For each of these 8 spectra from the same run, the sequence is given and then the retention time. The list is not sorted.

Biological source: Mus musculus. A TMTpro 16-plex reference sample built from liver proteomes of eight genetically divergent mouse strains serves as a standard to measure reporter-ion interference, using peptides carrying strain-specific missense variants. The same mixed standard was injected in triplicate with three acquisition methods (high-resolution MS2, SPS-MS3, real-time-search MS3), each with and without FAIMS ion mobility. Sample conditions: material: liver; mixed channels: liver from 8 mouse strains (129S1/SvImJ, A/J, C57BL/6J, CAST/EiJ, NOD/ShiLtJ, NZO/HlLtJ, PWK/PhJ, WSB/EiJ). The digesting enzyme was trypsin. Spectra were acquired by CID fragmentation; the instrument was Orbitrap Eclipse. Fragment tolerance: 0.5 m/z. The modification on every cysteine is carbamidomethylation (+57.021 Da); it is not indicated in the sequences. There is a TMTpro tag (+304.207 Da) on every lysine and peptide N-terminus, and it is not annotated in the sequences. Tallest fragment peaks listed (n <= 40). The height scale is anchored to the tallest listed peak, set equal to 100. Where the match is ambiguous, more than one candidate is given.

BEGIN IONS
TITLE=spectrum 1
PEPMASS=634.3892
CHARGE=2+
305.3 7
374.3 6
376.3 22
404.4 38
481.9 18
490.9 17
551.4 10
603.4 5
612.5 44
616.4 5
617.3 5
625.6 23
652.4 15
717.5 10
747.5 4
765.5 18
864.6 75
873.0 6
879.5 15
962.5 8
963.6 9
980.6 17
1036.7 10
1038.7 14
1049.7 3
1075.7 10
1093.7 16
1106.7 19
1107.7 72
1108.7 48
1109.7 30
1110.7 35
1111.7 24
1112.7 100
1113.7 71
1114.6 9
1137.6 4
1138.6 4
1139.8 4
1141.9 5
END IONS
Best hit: VFTINTLR, probability 0.99
What each peak is: 864.6 y7+, 404.4 b1+, 625.6 parent-H2O++, 376.3 a1+, 765.5 b4+, 980.6 b6+, 1093.7 b7+, 879.5 b5+, 652.4 b3+, 551.4 b2+, 717.5 y6+, 1075.7 b7-H2O+, 963.6 b6-NH3+, 962.5 b6-H2O+, 616.4 y5+, 747.5 b4-H2O+
Retention time: 84.0 min

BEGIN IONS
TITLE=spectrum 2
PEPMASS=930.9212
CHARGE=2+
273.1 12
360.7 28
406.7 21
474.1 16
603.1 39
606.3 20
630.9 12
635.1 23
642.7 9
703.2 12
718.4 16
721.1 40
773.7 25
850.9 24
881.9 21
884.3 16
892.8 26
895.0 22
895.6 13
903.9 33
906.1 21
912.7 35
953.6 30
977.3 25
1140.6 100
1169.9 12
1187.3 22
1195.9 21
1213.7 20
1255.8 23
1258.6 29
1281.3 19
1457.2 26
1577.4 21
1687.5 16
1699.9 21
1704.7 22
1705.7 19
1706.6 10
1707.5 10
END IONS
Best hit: TAEDYCVDENGQR, probability 0.99
What each peak is: 1140.6 y9+, 721.1 b4+, 603.1 y5+, 1258.6 b8+, 977.3 y8+, 1255.8 y10+, 606.3 b3+, 474.1 y4+, 718.4 y6+, 884.3 b5+
Retention time: 16.8 min

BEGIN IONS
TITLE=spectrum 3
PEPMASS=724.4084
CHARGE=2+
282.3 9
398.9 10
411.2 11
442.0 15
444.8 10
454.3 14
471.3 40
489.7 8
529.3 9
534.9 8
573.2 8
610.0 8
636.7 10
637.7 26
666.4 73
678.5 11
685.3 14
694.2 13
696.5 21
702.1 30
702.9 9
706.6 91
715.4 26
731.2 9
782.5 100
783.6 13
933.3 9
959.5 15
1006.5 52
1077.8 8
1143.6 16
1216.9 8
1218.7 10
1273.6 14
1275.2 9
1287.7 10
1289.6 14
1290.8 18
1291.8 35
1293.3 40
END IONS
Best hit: HSHPLTPAQR, probability 0.99
What each peak is: 782.5 y7+, 666.4 b3+, 1006.5 y9+, 471.3 y4+, 715.4 parent-H2O++, 442.0 b1+, 959.5 b6-H2O+, 1273.6 b9+, 685.3 y6+, 454.3 y4-NH3+, 783.6 y7+ M+1, 529.3 b2+
Retention time: 4.8 min

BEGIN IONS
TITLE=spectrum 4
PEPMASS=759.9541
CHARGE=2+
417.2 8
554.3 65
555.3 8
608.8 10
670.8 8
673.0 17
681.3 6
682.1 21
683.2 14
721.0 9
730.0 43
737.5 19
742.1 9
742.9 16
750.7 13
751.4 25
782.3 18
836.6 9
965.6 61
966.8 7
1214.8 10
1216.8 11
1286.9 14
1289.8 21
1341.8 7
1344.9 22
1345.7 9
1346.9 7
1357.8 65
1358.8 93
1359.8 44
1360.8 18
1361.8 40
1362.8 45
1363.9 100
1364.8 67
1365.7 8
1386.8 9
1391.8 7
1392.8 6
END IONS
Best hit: KVEHNQR, probability 0.99
What each peak is: 554.3 y4+, 965.6 b3+, 1344.9 b6+, 737.5 b1+, 782.3 y6+, 673.0 b6++, 750.7 parent-H2O++, 1216.8 b5+, 608.8 b5++, 836.6 b2+, 1345.7 b6+ M+1, 555.3 y4+ M+1, 417.2 y3+, 966.8 b3+ M+1
Retention time: 4.7 min

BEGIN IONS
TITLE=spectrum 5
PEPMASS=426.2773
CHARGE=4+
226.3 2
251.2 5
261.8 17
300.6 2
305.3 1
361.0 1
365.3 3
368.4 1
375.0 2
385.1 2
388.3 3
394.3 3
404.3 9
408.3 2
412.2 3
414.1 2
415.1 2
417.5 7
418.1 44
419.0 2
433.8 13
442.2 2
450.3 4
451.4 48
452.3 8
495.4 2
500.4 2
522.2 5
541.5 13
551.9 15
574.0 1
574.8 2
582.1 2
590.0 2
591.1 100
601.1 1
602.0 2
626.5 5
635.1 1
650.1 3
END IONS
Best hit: VPVIRPDVAK, probability 0.99
What each peak is: 591.1 b8++, 451.4 y1+, 261.8 y2++, 551.9 y7++, 433.8 y9+++, 541.5 b7++, 404.3 b1+, 452.3 y1+ M+1, 417.5 y5++, 626.5 b9++, 650.1 y9++, 495.4 y6++
Retention time: 76.2 min

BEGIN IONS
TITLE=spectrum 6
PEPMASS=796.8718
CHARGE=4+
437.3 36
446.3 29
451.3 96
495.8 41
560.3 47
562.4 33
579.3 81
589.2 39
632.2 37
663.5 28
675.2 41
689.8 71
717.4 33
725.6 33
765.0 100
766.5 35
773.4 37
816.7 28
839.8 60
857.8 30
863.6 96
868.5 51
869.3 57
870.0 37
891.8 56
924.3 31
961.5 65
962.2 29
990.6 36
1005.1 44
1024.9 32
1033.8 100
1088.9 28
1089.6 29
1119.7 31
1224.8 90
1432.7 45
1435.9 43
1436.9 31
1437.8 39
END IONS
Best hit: EQLSEVEGSGEDDQGDDHSESAQK, probability 0.99
What each peak is: 1033.8 y17++, 451.3 y1+, 1224.8 b20++, 579.3 y2+, 961.5 y15++, 868.5 y13++, 1005.1 y16++, 675.2 b3+, 990.6 b6+ or b16++, 562.4 b2+, 1119.7 b7+, 446.3 b5++, 1088.9 y18-H2O++
Retention time: 36.6 min

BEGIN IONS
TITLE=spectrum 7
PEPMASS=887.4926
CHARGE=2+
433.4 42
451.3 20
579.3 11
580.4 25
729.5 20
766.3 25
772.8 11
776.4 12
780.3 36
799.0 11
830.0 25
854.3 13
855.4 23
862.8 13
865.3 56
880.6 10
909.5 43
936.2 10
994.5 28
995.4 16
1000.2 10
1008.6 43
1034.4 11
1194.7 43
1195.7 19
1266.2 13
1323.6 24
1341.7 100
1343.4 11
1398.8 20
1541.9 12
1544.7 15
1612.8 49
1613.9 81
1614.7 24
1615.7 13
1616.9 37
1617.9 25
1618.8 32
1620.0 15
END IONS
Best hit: QFWVESNQK, probability 0.99
What each peak is: 1341.7 y8+, 865.3 b4+, 909.5 y5+, 1194.7 y7+, 1008.6 y6+, 433.4 b1+, 780.3 y4+, 994.5 b5+, 766.3 b3+, 580.4 b2+, 1323.6 b8+, 451.3 y1+, 995.4 b5+ M+1, 579.3 y2+
Retention time: 71.9 min

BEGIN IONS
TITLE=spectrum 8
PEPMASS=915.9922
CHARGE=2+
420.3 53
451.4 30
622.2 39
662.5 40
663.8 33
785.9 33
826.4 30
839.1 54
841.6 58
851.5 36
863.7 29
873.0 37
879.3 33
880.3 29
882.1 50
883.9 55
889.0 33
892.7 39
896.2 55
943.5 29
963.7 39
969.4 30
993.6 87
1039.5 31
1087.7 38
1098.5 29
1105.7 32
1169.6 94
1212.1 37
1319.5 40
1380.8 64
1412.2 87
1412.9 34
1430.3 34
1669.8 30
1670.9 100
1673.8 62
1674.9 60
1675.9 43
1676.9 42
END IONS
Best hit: DIESLMSEGNK, probability 0.99
What each peak is: 1169.6 y8+, 993.6 b6+, 1380.8 b10+, 420.3 b1+, 662.5 b3+, 622.2 y3+, 451.4 y1+, 969.4 y6+
Retention time: 83.8 min